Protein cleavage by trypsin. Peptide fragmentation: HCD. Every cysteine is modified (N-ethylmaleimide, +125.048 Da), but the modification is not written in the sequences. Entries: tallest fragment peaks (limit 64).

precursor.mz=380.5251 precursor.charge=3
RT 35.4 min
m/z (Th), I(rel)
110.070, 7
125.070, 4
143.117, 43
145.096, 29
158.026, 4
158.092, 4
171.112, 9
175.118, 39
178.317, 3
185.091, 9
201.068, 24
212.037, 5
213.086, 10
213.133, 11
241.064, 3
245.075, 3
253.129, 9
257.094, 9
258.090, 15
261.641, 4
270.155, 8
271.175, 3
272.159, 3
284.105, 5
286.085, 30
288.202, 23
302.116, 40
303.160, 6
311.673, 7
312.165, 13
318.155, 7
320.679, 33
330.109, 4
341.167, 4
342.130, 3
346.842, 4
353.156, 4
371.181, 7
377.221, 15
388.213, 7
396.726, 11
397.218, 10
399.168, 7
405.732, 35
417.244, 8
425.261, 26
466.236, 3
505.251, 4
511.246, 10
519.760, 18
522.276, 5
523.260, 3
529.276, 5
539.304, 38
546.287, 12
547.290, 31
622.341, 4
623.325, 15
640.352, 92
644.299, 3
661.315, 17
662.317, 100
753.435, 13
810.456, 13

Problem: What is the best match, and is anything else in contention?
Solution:
#1 TCGLTNHIR [firm]

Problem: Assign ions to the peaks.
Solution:
y1 175.12
y2 288.20
y3 425.26
y3++ 213.13
y4 539.30
y4++ 270.16
y5 640.35
y5++ 320.68
y6 753.44
y6++ 377.22
y7 810.46
y7++ 405.73
y8++ 519.76
y8+++ 346.84
b2 330.11
y1-NH3 158.09
y2-NH3 271.18
y4-NH3 522.28
y4-NH3++ 261.64
y5-H2O 622.34
y5-NH3 623.33
y5-H2O++ 311.67
y5-NH3++ 312.17
y7-H2O++ 396.73
y7-NH3++ 397.22
y8-NH3++ 511.25
a2 302.12
int GL-CO 143.12
int GL 171.11
int CG-CO 258.09
int GLT 272.16
int CG 286.09
int TNH 353.16
int CGL 399.17
int LTNH 466.24
imm(H) 110.07